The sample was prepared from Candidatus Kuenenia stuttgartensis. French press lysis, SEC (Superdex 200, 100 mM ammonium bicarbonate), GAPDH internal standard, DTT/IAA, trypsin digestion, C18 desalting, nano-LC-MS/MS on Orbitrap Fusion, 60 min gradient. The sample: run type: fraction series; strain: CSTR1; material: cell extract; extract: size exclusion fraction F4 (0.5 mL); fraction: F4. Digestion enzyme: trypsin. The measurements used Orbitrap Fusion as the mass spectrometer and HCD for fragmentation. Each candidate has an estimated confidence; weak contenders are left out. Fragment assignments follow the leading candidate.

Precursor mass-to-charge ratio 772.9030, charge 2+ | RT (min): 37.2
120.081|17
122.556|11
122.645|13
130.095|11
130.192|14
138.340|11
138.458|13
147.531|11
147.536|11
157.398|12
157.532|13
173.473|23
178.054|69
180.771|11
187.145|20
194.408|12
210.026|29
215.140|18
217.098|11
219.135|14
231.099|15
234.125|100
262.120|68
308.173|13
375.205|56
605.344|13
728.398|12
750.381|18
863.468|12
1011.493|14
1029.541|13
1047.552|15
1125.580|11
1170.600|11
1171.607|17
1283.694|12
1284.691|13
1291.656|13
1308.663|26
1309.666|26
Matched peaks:
* 219.135 = y2 +IS
* 728.398 = y7
* 1170.600 = y11
* 1283.694 = y12 +L
* 262.120 = b2 +NF
* 375.205 = b3 +L
* 1011.493 = b9
* 1308.663 = b12-18
* 234.125 = a2
* 187.145 = int LT-28
* 215.140 = int LT
* 308.173 = int IGH
* 120.081 = imm F
* 1284.691 = y12 13C
* 1309.666 = b12-18 13C
Peptide: NFLEEAIGHLTTIS
Estimated probability: 0.80
Other candidates: nothing close